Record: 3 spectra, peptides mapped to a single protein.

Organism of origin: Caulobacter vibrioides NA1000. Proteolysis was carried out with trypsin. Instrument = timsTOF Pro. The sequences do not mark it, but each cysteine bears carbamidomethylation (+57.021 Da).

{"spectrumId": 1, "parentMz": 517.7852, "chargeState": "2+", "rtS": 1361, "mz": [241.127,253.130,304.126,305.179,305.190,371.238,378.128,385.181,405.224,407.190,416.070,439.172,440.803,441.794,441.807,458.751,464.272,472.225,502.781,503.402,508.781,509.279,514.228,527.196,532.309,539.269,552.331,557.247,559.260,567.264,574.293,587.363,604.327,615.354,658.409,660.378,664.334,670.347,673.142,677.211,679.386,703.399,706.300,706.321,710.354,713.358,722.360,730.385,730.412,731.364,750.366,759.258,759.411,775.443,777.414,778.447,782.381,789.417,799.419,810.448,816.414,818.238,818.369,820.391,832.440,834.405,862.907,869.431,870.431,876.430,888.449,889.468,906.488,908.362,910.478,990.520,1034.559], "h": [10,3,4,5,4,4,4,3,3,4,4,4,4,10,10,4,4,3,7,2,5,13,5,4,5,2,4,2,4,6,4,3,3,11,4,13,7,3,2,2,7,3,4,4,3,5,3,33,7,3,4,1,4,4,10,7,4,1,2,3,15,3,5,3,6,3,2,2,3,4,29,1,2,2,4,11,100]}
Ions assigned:
b2-NH3	241.127
y3	305.179
b3	371.238
y8-NH3(2+)	458.751
prec-H2O(2+)	508.781
prec-NH3(2+)	509.279
y5	567.264
a5	587.363
b5	615.354
y6	664.334
b6-NH3	713.358
b6	730.385
y7-H2O	759.411
y7	777.414
b7-H2O	799.419
b8-H2O	870.431
b8	888.449
prec	1034.559
Best candidate: TRLPFDSAK
Estimated confidence: high

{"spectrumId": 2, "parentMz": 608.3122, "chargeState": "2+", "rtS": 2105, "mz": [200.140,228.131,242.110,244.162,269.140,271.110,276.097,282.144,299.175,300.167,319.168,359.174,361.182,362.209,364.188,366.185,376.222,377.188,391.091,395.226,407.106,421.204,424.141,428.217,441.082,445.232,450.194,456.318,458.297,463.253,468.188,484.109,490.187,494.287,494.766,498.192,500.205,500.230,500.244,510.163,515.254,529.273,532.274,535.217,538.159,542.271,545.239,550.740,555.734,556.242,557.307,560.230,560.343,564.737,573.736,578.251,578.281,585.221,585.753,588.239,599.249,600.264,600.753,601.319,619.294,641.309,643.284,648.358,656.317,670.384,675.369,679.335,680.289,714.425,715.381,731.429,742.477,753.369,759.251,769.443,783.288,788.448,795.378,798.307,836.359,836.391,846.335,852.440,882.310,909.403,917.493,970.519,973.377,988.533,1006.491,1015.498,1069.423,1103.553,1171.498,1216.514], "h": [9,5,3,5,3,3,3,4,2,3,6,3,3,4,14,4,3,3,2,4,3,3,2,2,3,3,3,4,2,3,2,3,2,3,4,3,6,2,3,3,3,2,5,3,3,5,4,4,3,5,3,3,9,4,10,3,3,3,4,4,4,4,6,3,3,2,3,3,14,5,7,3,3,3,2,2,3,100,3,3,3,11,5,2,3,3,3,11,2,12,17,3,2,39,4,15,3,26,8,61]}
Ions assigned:
internal PGGF	359.174
internal VYV	362.209
b3	364.188
y7(2+)	377.188
b4	463.253
y4	542.271
y6	656.317
y7	753.369
y8	852.440
y9	1015.498
Best candidate: TVYVPGGFGYR
Estimated confidence: high
Likely also present: NLAEIDAITAGK (2+, m/z 608.33): y4 376.222, b4 428.217, y6 560.343, y7 675.369, y8 788.448, y9 917.493, y10 988.533

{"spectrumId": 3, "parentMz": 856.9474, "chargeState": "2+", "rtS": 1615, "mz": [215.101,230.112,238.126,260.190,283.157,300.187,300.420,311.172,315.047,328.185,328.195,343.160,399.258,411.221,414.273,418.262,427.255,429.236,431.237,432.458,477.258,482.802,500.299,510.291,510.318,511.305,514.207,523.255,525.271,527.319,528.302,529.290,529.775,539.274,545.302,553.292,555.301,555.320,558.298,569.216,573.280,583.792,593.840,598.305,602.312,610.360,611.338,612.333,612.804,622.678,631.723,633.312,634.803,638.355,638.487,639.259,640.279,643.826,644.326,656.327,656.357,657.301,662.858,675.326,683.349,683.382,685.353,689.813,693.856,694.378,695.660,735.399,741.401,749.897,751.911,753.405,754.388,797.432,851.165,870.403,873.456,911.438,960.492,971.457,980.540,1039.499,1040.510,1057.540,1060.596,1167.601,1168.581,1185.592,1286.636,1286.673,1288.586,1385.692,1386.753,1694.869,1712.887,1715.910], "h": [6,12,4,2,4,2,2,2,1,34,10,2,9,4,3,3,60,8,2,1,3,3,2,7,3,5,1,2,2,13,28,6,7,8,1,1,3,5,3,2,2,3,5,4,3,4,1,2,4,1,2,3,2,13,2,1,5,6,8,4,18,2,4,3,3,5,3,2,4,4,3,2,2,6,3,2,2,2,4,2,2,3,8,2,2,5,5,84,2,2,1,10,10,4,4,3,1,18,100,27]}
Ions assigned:
b2	215.101
internal TQ	230.112
y2	260.190
a3	300.187
b3	328.185
a4	399.258
y4	418.262
b4	427.255
b5-H2O	510.291
b5	528.302
y5	555.320
y6	612.333
b6-H2O	638.355
internal PYNAGH	640.279
y12(2+)	643.826
y12(2+) iso1	644.326
b6	656.357
y7	683.382
b7-H2O	735.399
y14-NH3(2+)	741.401
y14(2+)	749.897
b7	753.405
y8	797.432
y9	960.492
y10-NH3	1040.510
y10	1057.540
y11-H2O	1167.601
y11-NH3	1168.581
y11	1185.592
y12	1286.636
y13	1385.692
prec	1712.887
Best candidate: DVLVTQPYNAGHGTIK
Estimated confidence: high

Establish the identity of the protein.
TonB-dependent receptor (CCNA_00827, A0A0H3C7W6).

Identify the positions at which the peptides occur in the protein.
TRLPFDSAK (176-184), TVYVPGGFGYR (255-265), DVLVTQPYNAGHGTIK (788-803).

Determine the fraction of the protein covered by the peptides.
4% (36 of 975 residues).